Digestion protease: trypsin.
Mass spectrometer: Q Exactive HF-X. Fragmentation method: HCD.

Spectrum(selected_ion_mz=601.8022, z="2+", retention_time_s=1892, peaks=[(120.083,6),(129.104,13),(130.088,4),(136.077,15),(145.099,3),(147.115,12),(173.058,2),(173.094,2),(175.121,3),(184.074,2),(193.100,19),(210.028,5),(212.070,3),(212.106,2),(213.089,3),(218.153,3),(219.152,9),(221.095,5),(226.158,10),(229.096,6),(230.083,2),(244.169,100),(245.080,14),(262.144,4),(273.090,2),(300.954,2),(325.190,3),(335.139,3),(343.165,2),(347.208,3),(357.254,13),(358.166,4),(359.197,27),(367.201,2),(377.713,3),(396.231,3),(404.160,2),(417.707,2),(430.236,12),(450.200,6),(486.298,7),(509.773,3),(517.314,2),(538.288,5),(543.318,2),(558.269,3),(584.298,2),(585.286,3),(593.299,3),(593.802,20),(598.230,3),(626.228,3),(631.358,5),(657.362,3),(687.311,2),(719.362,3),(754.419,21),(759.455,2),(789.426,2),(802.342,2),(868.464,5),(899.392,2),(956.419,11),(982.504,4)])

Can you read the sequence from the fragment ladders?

The precursor ion at m/z 601.8022 carries charge 2+, so its neutral mass is 1201.590 Da.

y series (read from the C-terminus; start 19.018, water plus a proton):
y1 147.115: +128.097 = K
y2 262.144: +115.029 = D
y3 359.197: +97.053 = P
y4 430.236: +71.039 = A
y5 543.318: +113.082 = L/I
y6 657.362: +114.044 = N
y7 754.419: +97.057 = P
y8 868.464: +114.045 = N
y9 982.504: +114.040 = N
MH+ minus the last y ion: 220.09 = a gap that may be G + Y (this step gives no order)

Starting from a proton (1.007), the b series reads from the N-terminus:
b2 221.095: +220.088 = a gap that may be G + Y (this step gives no order)
b3 335.139: +114.044 = N

The steps fix [gap 220.088]NNPNLAPDK, where a mass stands for residues that they leave open. Leu and Ile weigh the same, so both are written L.

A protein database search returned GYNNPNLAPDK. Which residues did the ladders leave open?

GY accounts for the 220.088 gap (calc. 220.085).
Its calculated mass is 1201.573 Da, and the precursor gives 1201.590.

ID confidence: 99%
Annotated peaks:
  129.104 y1-H2O
  130.088 y1-NH3
  136.077 immonium Y
  147.115 y1
  193.100 a2
  221.095 b2
  262.144 y2
  325.190 int. PNL
  335.139 b3
  359.197 y3
  377.713 y7++
  396.231 int. PNLA
  430.236 y4
  543.318 y5
  657.362 y6
  754.419 y7
  868.464 y8
  982.504 y9